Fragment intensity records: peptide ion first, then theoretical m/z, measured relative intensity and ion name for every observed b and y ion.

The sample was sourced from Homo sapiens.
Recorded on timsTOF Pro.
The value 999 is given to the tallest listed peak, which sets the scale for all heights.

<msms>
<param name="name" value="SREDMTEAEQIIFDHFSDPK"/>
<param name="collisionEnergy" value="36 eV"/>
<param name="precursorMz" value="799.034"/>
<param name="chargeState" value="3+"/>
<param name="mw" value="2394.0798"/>
<mass_to_charge>244.140 244.166 446.225 496.727 525.214 589.243 609.811 619.250 645.785 845.379 849.341 920.378 975.439 992.447 1049.420 1076.468 1076.481 1105.531 1177.479 1290.563 1665.742</mass_to_charge>
<rel_int>494 632 310 517 896 781 494 873 769 999 287 230 115 884 643 712 471 528 712 528 299</rel_int>
<label>"b2+" "y2+" "y4+" "y8++" "b9++" "b10++" "y10++" "b5+" "b11++" "y7+" "b7+" "b8+" "b16++" "y8+" "b9+" "b18++" "y18++" "y9+" "b10+" "b11+" "b14+"</label>
</msms>

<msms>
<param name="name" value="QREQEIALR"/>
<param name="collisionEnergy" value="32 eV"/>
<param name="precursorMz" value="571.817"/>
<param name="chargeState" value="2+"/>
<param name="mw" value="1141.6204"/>
<mass_to_charge>288.203 359.240 472.324 542.268 601.367 671.311 729.425 784.395 855.432 858.468 968.516</mass_to_charge>
<rel_int>372 616 116 999 674 581 465 244 511 383 163</rel_int>
<label>"y2+" "y3+" "y4+" "b4+" "y5+" "b5+" "y6+" "b6+" "b7+" "y7+" "b8+"</label>
</msms>

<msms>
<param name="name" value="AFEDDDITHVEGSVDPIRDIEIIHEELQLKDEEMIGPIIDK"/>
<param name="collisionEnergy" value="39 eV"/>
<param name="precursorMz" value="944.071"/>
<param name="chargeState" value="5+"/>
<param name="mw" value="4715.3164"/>
<mass_to_charge>219.113 321.695 348.155 375.224 463.182 572.251 578.209 585.361 630.313 642.382 693.236 694.361 750.903 755.466 758.334 806.320 886.507 907.368 935.995 1000.516 1015.549 1069.046 1125.588 1143.495 1144.592 1177.543 1182.130 1234.085 1259.619 1290.627 1303.193 1360.707</mass_to_charge>
<rel_int>840 999 392 458 373 458 560 588 607 784 756 373 448 224 541 504 383 439 504 327 439 532 495 93 93 607 514 710 205 233 93 420</rel_int>
<label>"b2+" "y6++" "b3+" "y3+" "b4+" "b10++" "b5+" "y5+" "y11++" "y6+" "b6+" "y12++" "y13++" "y7+" "b14++" "b7+" "y8+" "b8+" "y16++" "y17++" "y9+" "y18++" "y19++" "b10+" "y10+" "b21++" "y20++" "b22++" "y11+" "b23++" "y22++" "y23++"</label>
</msms>

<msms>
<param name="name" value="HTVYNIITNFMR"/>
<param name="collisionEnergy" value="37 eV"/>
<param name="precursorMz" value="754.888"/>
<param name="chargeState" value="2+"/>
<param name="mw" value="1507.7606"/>
<mass_to_charge>239.114 338.182 453.228 501.246 567.271 615.289 668.318 728.373 781.403 841.457 894.487 942.504 1008.530 1171.593 1203.616 1270.661 1371.709</mass_to_charge>
<rel_int>999 623 475 237 237 465 870 643 673 119 99 129 415 406 455 534 99</rel_int>
<label>"b2+" "b3+" "y3+" "b4+" "y4+" "b5+" "y5+" "b6+" "y6+" "b7+" "y7+" "b8+" "y8+" "y9+" "b10+" "y10+" "y11+"</label>
</msms>

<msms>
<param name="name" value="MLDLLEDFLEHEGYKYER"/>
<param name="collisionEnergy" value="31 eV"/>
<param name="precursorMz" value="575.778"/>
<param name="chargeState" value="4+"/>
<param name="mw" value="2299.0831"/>
<mass_to_charge>245.132 304.162 360.159 408.206 467.225 472.727 473.243 541.257 586.327 595.320 605.778 662.320 715.370 735.854 743.350 758.383 793.368 815.405 830.396 857.889 914.431 944.447 977.465 1028.487 1081.506 1210.549 1323.633</mass_to_charge>
<rel_int>290 295 619 176 715 431 272 829 142 369 664 613 329 517 204 426 528 460 380 999 420 454 187 57 227 290 227</rel_int>
<label>"b2+" "y2+" "b3+" "y6++" "y3+" "y7++" "b4+" "y8++" "b5+" "y4+" "y9++" "y10++" "b6+" "y11++" "b12++" "y5+" "y12++" "y6+" "b7+" "y13++" "y14++" "y7+" "b8+" "y16++" "y8+" "y9+" "y10+"</label>
</msms>